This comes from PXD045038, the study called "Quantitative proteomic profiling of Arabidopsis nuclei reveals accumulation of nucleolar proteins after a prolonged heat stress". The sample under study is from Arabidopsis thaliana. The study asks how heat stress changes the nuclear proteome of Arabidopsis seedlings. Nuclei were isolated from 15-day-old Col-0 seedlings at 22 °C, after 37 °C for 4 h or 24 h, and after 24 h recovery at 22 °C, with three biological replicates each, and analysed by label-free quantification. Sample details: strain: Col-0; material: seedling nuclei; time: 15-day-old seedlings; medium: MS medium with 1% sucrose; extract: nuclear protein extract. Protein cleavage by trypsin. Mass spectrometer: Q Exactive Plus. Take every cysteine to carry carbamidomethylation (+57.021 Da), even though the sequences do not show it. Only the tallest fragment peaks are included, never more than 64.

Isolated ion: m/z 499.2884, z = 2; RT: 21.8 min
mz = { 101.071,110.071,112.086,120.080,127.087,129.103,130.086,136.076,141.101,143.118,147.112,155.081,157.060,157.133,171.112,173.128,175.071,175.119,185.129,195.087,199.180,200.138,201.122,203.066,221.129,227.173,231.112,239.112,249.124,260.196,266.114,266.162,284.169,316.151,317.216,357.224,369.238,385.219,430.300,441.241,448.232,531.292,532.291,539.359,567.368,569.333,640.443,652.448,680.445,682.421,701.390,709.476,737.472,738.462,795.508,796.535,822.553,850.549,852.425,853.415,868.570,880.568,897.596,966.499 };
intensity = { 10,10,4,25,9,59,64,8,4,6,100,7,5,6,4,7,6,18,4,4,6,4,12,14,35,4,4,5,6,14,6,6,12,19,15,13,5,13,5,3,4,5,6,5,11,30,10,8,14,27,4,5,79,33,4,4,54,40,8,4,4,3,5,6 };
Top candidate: SDILAITHK (high, 99%)
Modifications: none; Chemical formula: C44H76N12O14; Calculated monoisotopic mass: 996.5604 Da; Bond coverage: 6 of 8; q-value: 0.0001; Order not shown by the fragments: S1-D2, A5-I6
Interpreted peaks: y1 = 147.112; y2 = 284.169; y3 = 385.219; y5 = 569.333; y6 = 682.421; y7 = 795.508; b2 = 203.066; b3 = 316.151; y1-H2O = 129.103; y1-NH3 = 130.086; y2-H2O = 266.162; a2 = 175.071; immonium H = 110.071
Probable second peptide in the scan: VTRPILGIK, charge 2, m/z 498.83; its peaks: b2 = 201.122; y2 = 260.196; y3 = 317.216; b3 = 357.224; y4 = 430.300; b6 = 680.445; y7 = 796.535; b8 = 850.549